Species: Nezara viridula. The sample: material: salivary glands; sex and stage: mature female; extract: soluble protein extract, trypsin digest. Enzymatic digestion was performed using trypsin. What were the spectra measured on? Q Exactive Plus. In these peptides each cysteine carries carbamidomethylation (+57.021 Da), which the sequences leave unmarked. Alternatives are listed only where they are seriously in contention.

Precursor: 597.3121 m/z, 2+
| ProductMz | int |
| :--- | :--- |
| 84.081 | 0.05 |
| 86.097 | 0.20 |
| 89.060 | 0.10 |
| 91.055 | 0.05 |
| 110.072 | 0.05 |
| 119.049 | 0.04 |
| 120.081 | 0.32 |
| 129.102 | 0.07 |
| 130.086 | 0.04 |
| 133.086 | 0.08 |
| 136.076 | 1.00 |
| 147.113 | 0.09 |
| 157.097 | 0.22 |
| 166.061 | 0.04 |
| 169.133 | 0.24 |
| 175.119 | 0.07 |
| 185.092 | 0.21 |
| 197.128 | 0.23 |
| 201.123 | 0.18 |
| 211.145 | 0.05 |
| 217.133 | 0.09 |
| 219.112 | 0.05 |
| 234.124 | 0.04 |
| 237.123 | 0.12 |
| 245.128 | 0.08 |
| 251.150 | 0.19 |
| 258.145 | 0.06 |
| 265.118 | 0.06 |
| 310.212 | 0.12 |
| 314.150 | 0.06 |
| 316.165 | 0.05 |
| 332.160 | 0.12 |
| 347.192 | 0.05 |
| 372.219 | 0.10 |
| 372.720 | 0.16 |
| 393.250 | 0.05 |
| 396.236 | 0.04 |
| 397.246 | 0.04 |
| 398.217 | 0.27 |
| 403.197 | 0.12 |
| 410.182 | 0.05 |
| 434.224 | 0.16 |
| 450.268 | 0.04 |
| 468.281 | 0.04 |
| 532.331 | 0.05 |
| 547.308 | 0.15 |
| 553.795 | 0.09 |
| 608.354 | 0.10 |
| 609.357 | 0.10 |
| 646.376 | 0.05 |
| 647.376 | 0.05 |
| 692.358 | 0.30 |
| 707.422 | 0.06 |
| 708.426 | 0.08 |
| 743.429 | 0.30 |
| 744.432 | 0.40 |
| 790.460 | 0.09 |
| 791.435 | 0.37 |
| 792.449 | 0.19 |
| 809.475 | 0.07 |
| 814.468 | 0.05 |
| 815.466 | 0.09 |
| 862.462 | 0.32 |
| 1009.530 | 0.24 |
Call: SPFAVCMLIR (prob. 99%)
Modified residues: only the fixed ones; Chemical formula: C53H88N14O13S2; Precursor mass error: -0.0 ppm; Explained intensity: 27%; Bonds covered: 7 of 9; Source protein: Coatomer subunit gamma (NEZAVI_LOCUS12748, A0A9P0HLX3); Species: Nezara viridula; Precursor neutral mass: 1192.610 Da; Order not fixed by the main ion series: M7-I9
Annotated peaks: {"175.119": "y1", "532.331": "y4", "692.358": "y5", "862.462": "y7", "1009.530": "y8", "553.795": "y9^2+", "185.092": "b2", "332.160": "b3", "403.197": "b4", "314.150": "b3-H2O", "157.097": "a2", "316.165": "int. PFA", "86.097": "imm L/I", "120.081": "imm F"}